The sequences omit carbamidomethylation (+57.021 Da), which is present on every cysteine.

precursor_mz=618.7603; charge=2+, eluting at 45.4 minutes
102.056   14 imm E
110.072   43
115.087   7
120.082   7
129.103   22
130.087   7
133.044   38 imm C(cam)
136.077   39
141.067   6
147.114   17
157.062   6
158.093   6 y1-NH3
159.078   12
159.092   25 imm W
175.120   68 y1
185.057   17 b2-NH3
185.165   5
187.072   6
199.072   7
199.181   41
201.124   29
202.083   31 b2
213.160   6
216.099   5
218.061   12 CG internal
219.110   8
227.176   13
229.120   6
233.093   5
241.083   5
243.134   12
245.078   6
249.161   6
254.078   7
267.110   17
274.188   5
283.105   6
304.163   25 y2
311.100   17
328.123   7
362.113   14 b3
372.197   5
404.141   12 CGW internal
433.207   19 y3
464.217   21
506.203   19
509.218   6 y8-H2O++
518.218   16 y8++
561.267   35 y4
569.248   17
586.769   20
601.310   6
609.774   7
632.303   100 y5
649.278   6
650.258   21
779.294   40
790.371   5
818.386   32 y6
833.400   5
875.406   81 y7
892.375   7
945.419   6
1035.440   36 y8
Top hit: SNCGWAQEER [secure]
Molecular formula: C49H73N17O19S; Monoisotopic mass: 1235.4989 Da; Precursor error: +5.7 ppm; Share of listed intensity explained: 51%; Backbone bonds with an ion: 8 of 9; Precursor neutral mass: 1235.506 Da

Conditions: The sample material stems from Homo sapiens. Recorded for this sample: material: colorectal tissue, microdissected cells (FFPE); clinical group: cancer. The spectra were recorded with HCD fragmentation.